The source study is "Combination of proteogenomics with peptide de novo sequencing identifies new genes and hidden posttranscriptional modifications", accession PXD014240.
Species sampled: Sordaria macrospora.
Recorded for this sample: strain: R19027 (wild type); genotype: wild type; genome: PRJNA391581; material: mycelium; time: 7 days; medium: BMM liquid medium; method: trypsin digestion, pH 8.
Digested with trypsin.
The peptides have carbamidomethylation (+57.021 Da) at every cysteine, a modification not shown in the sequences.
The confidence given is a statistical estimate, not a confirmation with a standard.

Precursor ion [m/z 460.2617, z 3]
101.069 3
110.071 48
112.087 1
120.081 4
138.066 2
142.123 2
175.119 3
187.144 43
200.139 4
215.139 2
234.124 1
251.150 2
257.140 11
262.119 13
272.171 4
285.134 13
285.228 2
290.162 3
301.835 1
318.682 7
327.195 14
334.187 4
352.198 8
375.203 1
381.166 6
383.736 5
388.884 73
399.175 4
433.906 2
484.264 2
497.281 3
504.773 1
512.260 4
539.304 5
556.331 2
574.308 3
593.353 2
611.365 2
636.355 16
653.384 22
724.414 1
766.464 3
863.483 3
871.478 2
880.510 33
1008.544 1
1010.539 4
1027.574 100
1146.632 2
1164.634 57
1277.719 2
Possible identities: {"TIHFNLPGARPR": "confident, 99%"}
Mods: none | Monoisotopic mass: 1377.7630 Da | Mass error: +0.2 ppm | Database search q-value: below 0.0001 | Protein match: Uncharacterized protein (SMACR_01474, A0A8S8ZUC3) | Position in protein: 13-24 | Observed mass: 1377.763 Da | Stretches of unproven order: G8-R10
Explained peaks: {"110.071": "Imm-H", "112.087": "Imm-R-NH3", "120.081": "Imm-F", "175.119": "y1", "187.144": "a2", "215.139": "b2", "234.124": "internal FN-CO", "251.150": "internal IH", "257.140": "internal HF-CO", "262.119": "internal FN", "272.171": "y2", "285.134": "internal HF", "318.682": "y6-NH3 2+", "327.195": "y6 2+", "334.187": "b3-H2O", "352.198": "b3", "375.203": "internal FNL", "383.736": "y7 2+", "388.884": "y10 3+", "399.175": "internal HFN", "512.260": "internal IHFN", "539.304": "y5-NH3", "556.331": "y5", "574.308": "y10-NH3 2+", "636.355": "y6-NH3", "653.384": "y6", "766.464": "y7", "863.483": "y8-NH3", "880.510": "y8", "1027.574": "y9", "1164.634": "y10", "1277.719": "y11"}